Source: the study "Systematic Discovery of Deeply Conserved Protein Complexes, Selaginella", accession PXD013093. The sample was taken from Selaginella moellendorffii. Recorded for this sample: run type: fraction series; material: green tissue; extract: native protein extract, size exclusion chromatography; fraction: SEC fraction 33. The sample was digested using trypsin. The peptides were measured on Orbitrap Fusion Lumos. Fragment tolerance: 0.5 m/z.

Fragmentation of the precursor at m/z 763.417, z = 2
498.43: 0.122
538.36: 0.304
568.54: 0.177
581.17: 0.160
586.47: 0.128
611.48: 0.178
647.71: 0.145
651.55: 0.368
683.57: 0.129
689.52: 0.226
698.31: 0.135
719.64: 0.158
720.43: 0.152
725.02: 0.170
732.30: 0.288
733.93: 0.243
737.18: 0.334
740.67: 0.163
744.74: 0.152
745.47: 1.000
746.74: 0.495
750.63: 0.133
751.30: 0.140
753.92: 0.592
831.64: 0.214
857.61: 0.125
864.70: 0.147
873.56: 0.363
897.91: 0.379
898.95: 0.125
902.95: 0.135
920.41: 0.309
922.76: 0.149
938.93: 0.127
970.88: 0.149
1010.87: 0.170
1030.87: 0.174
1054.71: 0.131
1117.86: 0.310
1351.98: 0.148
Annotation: 538.36 y4 | 651.55 y5 | 750.63 y6 | 897.91 y7 | 1010.87 y8 | 1117.86 b10 | 1351.98 b12 | 498.43 b5-H2O | 611.48 b6-H2O | 857.61 b8-H2O | 970.88 b9-H2O | 753.92 precursor-H2O++ | 898.95 y7 13C
Rank 1: SISEVLFVIEAYR (prob. 99%)
Modifications: none | Elemental formula: C71H112N16O21 | Explained intensity: 34% | Cleavages seen: 7 of 12 | Measured neutral mass: 1524.819 Da | Order not shown by the fragments: S1-V5, A11-Y12